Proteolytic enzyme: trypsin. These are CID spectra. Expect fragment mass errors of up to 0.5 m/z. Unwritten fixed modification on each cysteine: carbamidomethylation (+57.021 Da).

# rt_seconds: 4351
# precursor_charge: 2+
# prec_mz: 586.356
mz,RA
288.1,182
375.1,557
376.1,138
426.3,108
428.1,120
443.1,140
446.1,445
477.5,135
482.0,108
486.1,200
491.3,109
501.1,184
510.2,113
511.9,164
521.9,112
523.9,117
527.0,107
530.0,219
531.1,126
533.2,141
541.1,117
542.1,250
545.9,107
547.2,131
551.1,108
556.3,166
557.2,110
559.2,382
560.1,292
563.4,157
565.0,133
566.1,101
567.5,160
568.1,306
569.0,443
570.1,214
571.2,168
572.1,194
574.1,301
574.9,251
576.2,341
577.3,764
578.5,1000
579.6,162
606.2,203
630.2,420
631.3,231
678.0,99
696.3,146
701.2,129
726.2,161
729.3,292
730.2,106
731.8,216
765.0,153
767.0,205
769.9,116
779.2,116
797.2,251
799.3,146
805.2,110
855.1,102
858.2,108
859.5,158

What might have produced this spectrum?
LSLEVALASLR (99%)

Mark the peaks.
y2 288.1, y3 375.1, y3 M+1 376.1, y4-H2O 428.1, b4 443.1, y4 446.1, y9++ 486.1, b5 542.1, y5 559.2, precursor-H2O++ 577.3, y6 630.2, b7 726.2, y7 729.3, y7 M+1 730.2, b8-H2O 779.2